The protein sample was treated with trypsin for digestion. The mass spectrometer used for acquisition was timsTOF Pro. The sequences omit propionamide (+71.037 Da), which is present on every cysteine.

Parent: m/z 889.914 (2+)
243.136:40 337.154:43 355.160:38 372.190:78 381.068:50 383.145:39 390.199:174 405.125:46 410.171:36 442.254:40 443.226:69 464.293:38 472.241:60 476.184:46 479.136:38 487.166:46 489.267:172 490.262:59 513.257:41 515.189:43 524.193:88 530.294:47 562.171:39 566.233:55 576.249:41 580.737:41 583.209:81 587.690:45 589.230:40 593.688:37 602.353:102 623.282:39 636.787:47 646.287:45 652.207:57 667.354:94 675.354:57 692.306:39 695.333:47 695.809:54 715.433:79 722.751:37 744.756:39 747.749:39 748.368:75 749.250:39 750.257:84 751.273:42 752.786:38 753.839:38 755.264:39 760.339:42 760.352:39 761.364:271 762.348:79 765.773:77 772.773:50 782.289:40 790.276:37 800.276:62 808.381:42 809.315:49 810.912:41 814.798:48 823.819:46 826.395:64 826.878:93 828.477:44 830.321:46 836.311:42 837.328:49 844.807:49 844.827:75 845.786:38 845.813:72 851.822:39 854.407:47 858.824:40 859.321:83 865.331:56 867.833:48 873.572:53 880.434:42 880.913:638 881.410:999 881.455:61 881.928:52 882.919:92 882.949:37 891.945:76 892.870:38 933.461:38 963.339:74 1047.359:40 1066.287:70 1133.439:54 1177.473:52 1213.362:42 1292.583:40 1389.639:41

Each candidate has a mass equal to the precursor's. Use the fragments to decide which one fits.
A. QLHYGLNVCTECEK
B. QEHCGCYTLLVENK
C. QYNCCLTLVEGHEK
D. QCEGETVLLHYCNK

B, namely QEHCGCYTLLVENK.

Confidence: very high
Explained peaks:
390.199,y(3)+ +ENK
489.267,y(4)+ +V
602.353,y(5)+ +L
715.433,y(6)+ +L
761.364,y(12)++
800.276,b(6)+
963.339,b(7)+ +Y
1177.473,b(9)+ +TL
1389.639,b(11)+ +LV
372.190,y(3)-H2O+
472.241,y(4)-NH3+
1047.359,b(8)-NH3+
524.193,b(8)-NH3++
580.737,b(9)-NH3++
636.787,b(10)-H2O++
880.913,p-H2O++
881.410,p-NH3++